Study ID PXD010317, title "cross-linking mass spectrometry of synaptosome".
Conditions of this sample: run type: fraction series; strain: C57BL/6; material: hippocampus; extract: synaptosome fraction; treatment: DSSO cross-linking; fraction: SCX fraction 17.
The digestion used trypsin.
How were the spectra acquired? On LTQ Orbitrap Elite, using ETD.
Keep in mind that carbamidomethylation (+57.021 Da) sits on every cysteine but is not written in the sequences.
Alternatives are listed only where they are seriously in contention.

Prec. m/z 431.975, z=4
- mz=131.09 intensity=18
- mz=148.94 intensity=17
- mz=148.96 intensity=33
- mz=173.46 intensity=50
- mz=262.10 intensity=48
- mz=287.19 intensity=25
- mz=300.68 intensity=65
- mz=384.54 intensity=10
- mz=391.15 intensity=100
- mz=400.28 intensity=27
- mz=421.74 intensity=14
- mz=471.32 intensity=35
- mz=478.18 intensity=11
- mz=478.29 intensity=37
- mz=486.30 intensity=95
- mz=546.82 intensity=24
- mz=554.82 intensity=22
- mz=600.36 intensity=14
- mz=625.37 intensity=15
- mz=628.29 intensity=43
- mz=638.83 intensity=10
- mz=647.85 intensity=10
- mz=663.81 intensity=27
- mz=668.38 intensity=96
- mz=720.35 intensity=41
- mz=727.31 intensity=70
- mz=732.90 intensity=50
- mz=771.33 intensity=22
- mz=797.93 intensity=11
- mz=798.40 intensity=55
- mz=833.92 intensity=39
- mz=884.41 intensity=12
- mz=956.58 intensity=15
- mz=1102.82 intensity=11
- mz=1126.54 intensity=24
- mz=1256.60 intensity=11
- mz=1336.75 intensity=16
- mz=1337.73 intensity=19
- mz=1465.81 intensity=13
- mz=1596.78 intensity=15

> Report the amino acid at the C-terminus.
Lysine (K).

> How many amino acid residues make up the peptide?
15 residues.

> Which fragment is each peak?
131.09 z1 +K, 287.19 z2 +R, 400.28 z3 +L, 471.32 z4 +A, 600.36 z5 +E, 300.68 z5++, 421.74 z7++ +LE, 478.29 z8++ +L, 546.82 z9++ +H, 668.38 z12++ +SVG, 732.90 z13++ +E, 262.10 c2 +DE, 391.15 c3 +E, 478.18 c4 +S, 771.33 c7 +VGH, 884.41 c8 +L, 1126.54 c10 +LE, 628.29 c11++ +E, 663.81 c12++ +A, 720.35 c13++ +L, 798.40 c14++ +R, 956.58 z8+H, 1336.75 z12+H, 1465.81 z13+H

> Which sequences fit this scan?
DEESVGHLLEEALRK (99%)

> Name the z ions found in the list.
z1, z2, z3, z4, z5, z7, z8, z9, z12 and z13.

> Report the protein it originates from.
D-ribitol-5-phosphate cytidylyltransferase (Crppa, Q5RJG7), residues 291 to 305.

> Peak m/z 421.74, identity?
m/z 421.74 = z7++; the last 7 residues (LEEALRK), charge 2+.